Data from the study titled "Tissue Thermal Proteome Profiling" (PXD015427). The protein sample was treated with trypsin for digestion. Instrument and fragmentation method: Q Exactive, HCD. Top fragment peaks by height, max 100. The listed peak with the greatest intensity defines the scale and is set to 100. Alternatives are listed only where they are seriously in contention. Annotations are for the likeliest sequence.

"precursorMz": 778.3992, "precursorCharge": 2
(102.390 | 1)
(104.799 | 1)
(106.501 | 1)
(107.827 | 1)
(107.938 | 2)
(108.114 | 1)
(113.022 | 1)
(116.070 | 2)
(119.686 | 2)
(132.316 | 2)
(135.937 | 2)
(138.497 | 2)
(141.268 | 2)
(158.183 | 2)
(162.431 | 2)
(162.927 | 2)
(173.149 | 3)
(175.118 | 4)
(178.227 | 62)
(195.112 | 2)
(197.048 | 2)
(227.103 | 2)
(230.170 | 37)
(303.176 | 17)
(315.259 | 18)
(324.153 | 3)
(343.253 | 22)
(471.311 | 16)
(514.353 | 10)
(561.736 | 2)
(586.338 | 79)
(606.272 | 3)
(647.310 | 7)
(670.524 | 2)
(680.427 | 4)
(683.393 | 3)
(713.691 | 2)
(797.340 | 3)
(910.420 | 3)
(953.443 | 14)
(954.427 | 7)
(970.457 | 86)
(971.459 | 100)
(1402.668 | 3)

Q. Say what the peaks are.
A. 175.118 -> y1 +R, 303.176 -> y2 +Q, 647.310 -> y5 +SQE, 324.153 -> y5++, 970.457 -> y8 +PPE, 343.253 -> b1 +[TMT6plex]-I, 471.311 -> b2 +Q, 586.338 -> b3 +D, 683.393 -> b4 +P, 315.259 -> a1, 195.112 -> internal-PP, 227.103 -> internal-PE, 230.170 -> tag ion, 971.459 -> y8 isotope

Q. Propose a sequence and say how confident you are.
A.
1. [TMT6plex]-IQDPPESQEQR - secure

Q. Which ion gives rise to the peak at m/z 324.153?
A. The peak at m/z 324.153 is assigned to y5++, which represents the last 5 residues (SQEQR), charge 2+.